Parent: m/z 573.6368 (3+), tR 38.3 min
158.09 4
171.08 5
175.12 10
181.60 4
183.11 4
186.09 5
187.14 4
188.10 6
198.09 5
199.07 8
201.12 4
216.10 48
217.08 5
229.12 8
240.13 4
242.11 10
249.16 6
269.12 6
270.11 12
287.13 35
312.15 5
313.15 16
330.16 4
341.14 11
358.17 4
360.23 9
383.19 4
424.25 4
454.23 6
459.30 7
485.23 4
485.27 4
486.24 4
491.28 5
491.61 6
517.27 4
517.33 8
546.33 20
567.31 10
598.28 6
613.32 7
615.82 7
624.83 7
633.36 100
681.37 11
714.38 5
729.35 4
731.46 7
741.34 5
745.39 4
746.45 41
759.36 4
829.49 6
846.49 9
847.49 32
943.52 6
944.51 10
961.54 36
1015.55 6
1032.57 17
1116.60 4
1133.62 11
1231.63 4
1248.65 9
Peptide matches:
* TNAALDTANTISSVK[+57.0215]R, probability 90%
Chemical formula: C70H123N23O27; Precursor error: -4.2 ppm; Intensity explained: 80%; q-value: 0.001; Precursor neutral mass: 1717.889 Da; Order taken from the database: T1-N2
Interpreted peaks: 158.09 -> y1-NH3, 175.12 -> y1, 183.11 -> int IS-H2O, 186.09 -> int NA, 188.10 -> a2, 198.09 -> b2-H2O, 199.07 -> b2-NH3, 201.12 -> int IS, 216.10 -> b2, 217.08 -> int DT, 229.12 -> int LD, 269.12 -> b3-H2O, 270.11 -> b3-NH3, 287.13 -> b3, 312.15 -> int LDT-H2O, 330.16 -> int LDT, 341.14 -> b4-NH3, 358.17 -> b4, 360.23 -> y2, 424.25 -> y7^2+, 454.23 -> b5-NH3, 459.30 -> y3, 546.33 -> y4, 567.31 -> y10^2+, 615.82 -> y11-H2O^2+, 624.83 -> y11^2+, 633.36 -> y5, 681.37 -> y12^2+, 741.34 -> b8-NH3, 746.45 -> y6, 829.49 -> y7-H2O, 847.49 -> y7, 943.52 -> y8-H2O, 944.51 -> y8-NH3, 961.54 -> y8, 1015.55 -> y9-NH3, 1032.57 -> y9, 1116.60 -> y10-NH3, 1133.62 -> y10, 1248.65 -> y11

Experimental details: Proteins were proteolysed with trypsin. MS instrument: Orbitrap Fusion Lumos | fragmentation: HCD.